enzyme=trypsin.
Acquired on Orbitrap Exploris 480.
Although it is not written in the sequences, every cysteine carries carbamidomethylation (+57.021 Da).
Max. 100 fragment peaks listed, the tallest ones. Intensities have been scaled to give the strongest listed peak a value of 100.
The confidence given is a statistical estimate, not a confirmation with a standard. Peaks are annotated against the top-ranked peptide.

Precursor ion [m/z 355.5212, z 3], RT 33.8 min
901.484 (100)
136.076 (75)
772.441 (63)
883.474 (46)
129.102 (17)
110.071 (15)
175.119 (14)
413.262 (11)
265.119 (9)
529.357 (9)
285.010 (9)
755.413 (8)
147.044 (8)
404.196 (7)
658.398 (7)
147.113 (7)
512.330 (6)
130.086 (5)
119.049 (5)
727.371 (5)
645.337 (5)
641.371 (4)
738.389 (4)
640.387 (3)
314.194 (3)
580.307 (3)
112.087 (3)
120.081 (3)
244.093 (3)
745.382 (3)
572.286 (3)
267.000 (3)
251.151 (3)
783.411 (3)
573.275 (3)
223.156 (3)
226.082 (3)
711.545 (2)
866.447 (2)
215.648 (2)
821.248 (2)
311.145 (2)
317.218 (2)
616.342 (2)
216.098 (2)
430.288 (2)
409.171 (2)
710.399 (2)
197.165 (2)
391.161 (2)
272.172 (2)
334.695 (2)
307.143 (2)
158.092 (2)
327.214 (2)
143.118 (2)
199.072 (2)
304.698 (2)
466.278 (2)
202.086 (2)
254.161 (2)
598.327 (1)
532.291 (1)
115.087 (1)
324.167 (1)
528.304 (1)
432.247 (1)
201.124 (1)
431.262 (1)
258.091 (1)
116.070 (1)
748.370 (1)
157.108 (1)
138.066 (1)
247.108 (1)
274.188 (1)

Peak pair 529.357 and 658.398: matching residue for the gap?
The separation is 129.041, consistent with glutamate (E) at residue mass 129.043.

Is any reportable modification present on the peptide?
The answer is no.

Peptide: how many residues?
8 residues long.

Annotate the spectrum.
y1 (175.119); y3 (430.288); y3++ (215.648); y4 (529.357); y5 (658.398); y6 (772.441); y7 (901.484); y1-H2O (157.108); y1-NH3 (158.092); y2-NH3 (314.194); y3-NH3 (413.262); y4-NH3 (512.330); y5-H2O (640.387); y5-NH3 (641.371); y6-NH3 (755.413); y7-H2O (883.474); a2 (265.119); internal-EN-CO (216.098); internal-EN-H2O (226.082); internal-EN (244.093); imm R-NH3 (112.087); imm Y (136.076)

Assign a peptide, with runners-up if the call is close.
YENEVVRR
Confidence: very high, 99%

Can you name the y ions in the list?
y1, y3, y4, y5, y6 and y7.

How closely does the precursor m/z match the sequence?
The computed m/z is 355.5210; the error is therefore +0.7 ppm.

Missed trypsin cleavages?
The peptide has 1, after R7.

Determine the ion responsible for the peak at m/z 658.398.
The ion at m/z 658.398 is y5, corresponding to the last 5 residues (EVVRR), charge 1+.